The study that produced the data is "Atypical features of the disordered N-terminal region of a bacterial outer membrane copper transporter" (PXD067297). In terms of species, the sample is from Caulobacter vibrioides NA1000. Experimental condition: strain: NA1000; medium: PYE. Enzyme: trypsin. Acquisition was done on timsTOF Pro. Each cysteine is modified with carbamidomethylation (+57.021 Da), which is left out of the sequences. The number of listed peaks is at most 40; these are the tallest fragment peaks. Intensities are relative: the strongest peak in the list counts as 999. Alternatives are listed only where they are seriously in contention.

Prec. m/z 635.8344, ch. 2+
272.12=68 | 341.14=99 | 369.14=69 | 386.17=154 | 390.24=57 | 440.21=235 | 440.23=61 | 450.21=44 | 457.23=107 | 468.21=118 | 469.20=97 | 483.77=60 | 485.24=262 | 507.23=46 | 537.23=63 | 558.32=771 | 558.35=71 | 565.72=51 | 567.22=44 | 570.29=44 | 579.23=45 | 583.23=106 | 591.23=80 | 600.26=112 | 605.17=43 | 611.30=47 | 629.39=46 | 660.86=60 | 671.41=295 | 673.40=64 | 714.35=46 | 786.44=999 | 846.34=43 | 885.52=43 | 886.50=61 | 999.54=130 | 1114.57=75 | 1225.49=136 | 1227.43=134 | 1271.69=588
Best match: GVDNVDIPAATAK [99%]
Error: -1.8 ppm; Matched intensity: 57%; Bonds covered: 7 of 12; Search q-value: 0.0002; Source protein: D-3-phosphoglycerate dehydrogenase (CCNA_03322, A0A0H3CCT7); Observed mass: 1269.654 Da; Termini: one end was not made by the enzyme; Residues the ladder does not order: G1-V2, P8-A9, A10-K13
Peak labels:
| m/z | ion |
|---|---|
| 786.44 | y8 |
| 558.32 | y6 |
| 671.41 | y7 |
| 485.24 | b5 |
| 386.17 | b4 |
| 999.54 | y10 |
| 468.21 | b5-NH3 |
| 600.26 | b6 |
| 583.23 | b6-NH3 |
| 1114.57 | y11 |
| 369.14 | b4-NH3 |
| 272.12 | b3 |
| 390.24 | y4 |